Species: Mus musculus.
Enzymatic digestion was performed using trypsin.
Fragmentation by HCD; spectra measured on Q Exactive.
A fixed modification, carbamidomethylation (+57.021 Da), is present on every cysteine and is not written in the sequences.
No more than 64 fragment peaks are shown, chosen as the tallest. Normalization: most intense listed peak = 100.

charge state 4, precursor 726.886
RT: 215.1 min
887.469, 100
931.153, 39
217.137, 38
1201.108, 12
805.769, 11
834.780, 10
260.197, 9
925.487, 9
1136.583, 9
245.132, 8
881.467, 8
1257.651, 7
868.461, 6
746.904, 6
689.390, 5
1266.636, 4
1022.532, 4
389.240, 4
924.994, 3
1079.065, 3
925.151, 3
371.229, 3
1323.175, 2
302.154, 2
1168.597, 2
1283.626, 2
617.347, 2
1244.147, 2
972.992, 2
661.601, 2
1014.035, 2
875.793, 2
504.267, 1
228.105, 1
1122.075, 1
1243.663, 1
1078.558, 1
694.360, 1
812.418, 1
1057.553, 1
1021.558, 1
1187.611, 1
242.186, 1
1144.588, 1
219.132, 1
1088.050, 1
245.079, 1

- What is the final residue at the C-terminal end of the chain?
  K, that is, lysine.

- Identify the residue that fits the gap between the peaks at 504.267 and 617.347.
  The spacing of 113.080 matches leucine or isoleucine (L/I), whose residue mass is 113.084.

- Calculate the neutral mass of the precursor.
  Evaluating 4 × (m/z − 1.00728) gives 2903.515 Da.

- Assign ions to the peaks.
  y2 (260.197) | y3 (389.240) | y4 (504.267) | y5 (617.347) | y9 (1021.558) | y12(2+) (689.390) | y13(2+) (746.904) | y16(2+) (924.994) | y21(3+) (805.769) | y22(3+) (834.780) | y23(3+) (868.461) | y24(3+) (887.469) | y25(3+) (931.153) | b2 (245.132) | b3 (302.154) | b21(2+) (1144.588) | b24(2+) (1323.175) | y2-H2O (242.186) | y3-H2O (371.229) | a2 (217.137) | internal-ED (245.079)

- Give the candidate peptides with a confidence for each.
  1. IMGTSPLQIDRAEDRSIFSAVLDELK (prob. 0.99)

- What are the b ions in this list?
  b2, b3, b21 and b24.

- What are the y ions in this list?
  y2, y3, y4, y5, y9, y12, y13, y16, y21, y22, y23, y24 and y25.